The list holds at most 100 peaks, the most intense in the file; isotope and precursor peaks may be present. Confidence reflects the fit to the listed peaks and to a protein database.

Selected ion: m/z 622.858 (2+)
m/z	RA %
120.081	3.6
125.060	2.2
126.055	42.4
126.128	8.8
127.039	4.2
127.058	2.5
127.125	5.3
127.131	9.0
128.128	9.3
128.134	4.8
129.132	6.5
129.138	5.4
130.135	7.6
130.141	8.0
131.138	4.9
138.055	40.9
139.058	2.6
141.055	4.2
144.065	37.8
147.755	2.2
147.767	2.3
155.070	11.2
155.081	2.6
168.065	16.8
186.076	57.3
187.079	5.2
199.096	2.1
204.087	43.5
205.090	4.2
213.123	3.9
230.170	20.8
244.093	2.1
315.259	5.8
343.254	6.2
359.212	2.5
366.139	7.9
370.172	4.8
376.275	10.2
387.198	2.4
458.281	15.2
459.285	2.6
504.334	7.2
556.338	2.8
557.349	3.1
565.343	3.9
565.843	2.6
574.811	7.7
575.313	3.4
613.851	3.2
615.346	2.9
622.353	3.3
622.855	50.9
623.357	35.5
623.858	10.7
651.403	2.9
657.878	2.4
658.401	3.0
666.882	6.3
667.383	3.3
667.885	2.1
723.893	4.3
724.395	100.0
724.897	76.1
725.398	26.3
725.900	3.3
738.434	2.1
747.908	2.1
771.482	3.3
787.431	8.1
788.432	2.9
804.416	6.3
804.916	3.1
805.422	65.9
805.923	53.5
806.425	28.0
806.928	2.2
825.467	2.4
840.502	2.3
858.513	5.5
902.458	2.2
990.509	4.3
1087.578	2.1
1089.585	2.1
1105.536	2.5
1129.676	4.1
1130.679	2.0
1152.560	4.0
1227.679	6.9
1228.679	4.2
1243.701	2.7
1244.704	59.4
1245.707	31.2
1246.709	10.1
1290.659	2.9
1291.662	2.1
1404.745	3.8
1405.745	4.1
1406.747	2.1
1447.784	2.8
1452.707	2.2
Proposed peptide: (tmt)-IDVTLSPRD (confidence 0.90)
Modified residues: a TMT 6/10/11-plex tag on the N-terminus
Chemical formula: C51[13C]4H94N13[15N]O18
Monoisotopic mass: 1243.6975 Da
Share of listed intensity explained: 31%
Protein's organism: Homo sapiens
Neutral mass: 1243.701 Da
Peak labels: 387.198 = y(3) | 787.431 = y(7) | 902.458 = y(8) | 343.254 = b(1) | 458.281 = b(2) | 557.349 = b(3) | 658.401 = b(4) | 771.482 = b(5) | 858.513 = b(6) | 556.338 = b(8) 2+ | 370.172 = y(3)-NH3 | 840.502 = b(6)-H2O | 315.259 = a(1) | 613.851 = precursor-H2O 2+ | 622.855 = precursor 2+ | 1244.704 = precursor | 230.170 = tag ion | 126.128 = reporter ion | 127.125 = reporter ion | 127.131 = reporter ion | 128.128 = reporter ion | 128.134 = reporter ion | 129.132 = reporter ion | 129.138 = reporter ion | 130.135 = reporter ion | 130.141 = reporter ion | 131.138 = reporter ion | 459.285 = b(2) isotope | 623.357 = precursor 2+ isotope | 623.858 = precursor 2+ 2nd isotope | 788.432 = y(7) isotope | 1245.707 = precursor isotope | 1246.709 = precursor 2nd isotope

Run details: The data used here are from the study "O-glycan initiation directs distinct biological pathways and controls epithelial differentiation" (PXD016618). The analysed material came from Homo sapiens. Cleaved with trypsin.